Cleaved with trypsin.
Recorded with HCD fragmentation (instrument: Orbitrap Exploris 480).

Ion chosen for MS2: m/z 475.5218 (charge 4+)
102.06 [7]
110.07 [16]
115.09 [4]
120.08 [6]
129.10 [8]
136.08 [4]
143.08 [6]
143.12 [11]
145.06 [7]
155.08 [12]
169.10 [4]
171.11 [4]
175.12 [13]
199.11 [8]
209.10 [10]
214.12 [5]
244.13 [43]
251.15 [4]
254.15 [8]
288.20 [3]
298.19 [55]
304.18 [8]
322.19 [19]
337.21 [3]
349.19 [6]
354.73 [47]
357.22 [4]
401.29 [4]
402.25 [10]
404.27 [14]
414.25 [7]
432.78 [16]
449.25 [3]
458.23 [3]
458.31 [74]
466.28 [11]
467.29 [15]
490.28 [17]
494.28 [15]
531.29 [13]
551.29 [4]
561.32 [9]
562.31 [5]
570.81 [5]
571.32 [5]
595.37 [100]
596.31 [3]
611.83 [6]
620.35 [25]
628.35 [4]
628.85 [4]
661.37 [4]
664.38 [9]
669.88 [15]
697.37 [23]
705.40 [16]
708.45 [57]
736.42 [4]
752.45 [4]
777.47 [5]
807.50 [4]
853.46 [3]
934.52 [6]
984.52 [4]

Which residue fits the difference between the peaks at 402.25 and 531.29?
The spacing comes out at 129.04. That corresponds to glutamate (E), residue mass 129.04.

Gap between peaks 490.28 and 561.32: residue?
Taking the difference yields 71.04, in agreement with alanine (A), residue mass 71.04.

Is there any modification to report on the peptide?
Modifications to report: none.

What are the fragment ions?
imm(E) = 102.06, imm(H) = 110.07, y1 = 175.12, b2 = 209.10, b3-H2O = 304.18, b3 = 322.19, y3 = 402.25, b5 = 490.28, y13 3+ = 494.28, y4 = 531.29, b6 = 561.32, y9 2+ = 570.81, b11 2+ = 571.32, y10-NH3 2+ = 611.83, y10 2+ = 620.35, b12 2+ = 628.35, y11-NH3 2+ = 661.37, y11 2+ = 669.88, y12 2+ = 705.40, y8 = 984.52

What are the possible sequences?
HALPAAVVRPENLEQVR (high)
Likely interfering peptide: SGVLHGLLR (2+), giving b2 = 145.06, b3 = 244.13, y2 = 288.20, b4 = 357.22, y3 = 401.29, y4 = 458.31, b6 = 551.29, y5 = 595.37, b7 = 664.38, y6 = 708.45, b8 = 777.47